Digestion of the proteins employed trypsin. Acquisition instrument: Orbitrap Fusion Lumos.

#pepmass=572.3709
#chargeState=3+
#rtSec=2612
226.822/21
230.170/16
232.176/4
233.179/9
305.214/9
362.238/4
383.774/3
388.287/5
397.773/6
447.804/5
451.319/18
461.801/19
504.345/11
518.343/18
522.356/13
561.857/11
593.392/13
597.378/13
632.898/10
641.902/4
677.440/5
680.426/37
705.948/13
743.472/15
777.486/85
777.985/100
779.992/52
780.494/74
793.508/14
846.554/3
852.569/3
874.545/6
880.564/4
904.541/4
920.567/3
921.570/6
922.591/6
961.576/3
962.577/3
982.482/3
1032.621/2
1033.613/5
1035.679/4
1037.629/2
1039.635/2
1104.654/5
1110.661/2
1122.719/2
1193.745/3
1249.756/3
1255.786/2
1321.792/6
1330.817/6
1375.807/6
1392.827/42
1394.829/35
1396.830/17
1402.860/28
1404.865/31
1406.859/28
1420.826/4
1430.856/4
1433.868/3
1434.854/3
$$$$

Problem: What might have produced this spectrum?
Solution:
1. [+304.2071]-GK[+304.2071]QISAAK[+304.2071]	0.99

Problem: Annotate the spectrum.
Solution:
  680.426 y4
  461.801 b3^2+
  518.343 b4^2+
  451.319 y1
  793.508 y5
  522.356 y2
  593.392 y3
  597.378 b6^2+
  561.857 b5^2+
  504.345 y2-18
  632.898 b7^2+
  305.214 intact tag
  397.773 b2^2+
  921.570 y6
  922.591 b3
  677.440 y7^2+
  904.541 y6-17
  362.238 b1
  1035.679 b4
  1193.745 b6
  1122.719 b5